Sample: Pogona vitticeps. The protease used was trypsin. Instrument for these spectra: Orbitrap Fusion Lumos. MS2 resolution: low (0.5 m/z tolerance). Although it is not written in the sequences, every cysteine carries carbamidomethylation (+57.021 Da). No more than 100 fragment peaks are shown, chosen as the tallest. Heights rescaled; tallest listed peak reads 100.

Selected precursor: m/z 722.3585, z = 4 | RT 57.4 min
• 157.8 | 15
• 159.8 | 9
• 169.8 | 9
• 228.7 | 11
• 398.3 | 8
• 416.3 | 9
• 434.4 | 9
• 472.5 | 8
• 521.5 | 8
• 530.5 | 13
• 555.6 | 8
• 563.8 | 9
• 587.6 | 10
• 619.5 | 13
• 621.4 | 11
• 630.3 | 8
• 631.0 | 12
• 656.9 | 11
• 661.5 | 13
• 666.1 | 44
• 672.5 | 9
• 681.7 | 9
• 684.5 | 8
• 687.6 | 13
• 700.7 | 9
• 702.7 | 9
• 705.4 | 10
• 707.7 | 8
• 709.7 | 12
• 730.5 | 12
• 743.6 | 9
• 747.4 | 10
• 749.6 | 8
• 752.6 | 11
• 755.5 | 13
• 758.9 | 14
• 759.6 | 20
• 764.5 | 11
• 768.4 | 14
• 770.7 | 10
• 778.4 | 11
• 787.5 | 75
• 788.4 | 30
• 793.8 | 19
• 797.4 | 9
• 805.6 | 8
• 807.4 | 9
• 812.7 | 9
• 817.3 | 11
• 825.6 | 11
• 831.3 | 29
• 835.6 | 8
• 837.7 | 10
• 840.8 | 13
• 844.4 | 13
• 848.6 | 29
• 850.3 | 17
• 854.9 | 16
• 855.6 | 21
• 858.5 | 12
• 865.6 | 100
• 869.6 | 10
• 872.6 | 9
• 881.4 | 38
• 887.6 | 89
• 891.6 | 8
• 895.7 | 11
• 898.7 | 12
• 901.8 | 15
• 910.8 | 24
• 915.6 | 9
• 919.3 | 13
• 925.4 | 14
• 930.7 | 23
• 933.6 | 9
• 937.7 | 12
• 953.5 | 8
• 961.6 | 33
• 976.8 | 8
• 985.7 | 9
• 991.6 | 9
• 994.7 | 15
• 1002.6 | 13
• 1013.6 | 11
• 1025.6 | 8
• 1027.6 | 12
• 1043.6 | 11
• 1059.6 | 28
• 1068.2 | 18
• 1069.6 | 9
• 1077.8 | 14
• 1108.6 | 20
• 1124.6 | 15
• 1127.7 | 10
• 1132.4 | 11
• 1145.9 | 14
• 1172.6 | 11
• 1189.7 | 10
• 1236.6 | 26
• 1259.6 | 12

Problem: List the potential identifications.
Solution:
  VGAPALDKFNNWGGSLSLGHPFGATGCR (0.99)

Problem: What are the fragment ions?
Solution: 621.4 -> y(6), 768.4 -> y(7), 865.6 -> y(8), 1002.6 -> y(9), 1059.6 -> y(10), 1172.6 -> y(11), 1259.6 -> y(12), 730.5 -> y(14)++, 758.9 -> y(15)++, 787.5 -> y(16)++, 937.7 -> y(18)++, 994.7 -> y(19)++, 1068.2 -> y(20)++, 1132.4 -> y(21)++, 1189.7 -> y(22)++, 887.6 -> y(25)+++, 752.6 -> b(8), 1013.6 -> b(10), 1127.7 -> b(11), 521.5 -> y(10)-H2O++, 881.4 -> y(25)-H2O+++ or b(9)-H2O

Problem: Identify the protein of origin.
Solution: Trifunctional enzyme subunit beta, mitochondrial (HADHB, A0A6J0VAH9), residues 409 to 436.

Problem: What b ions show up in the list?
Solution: b8, b10 and b11.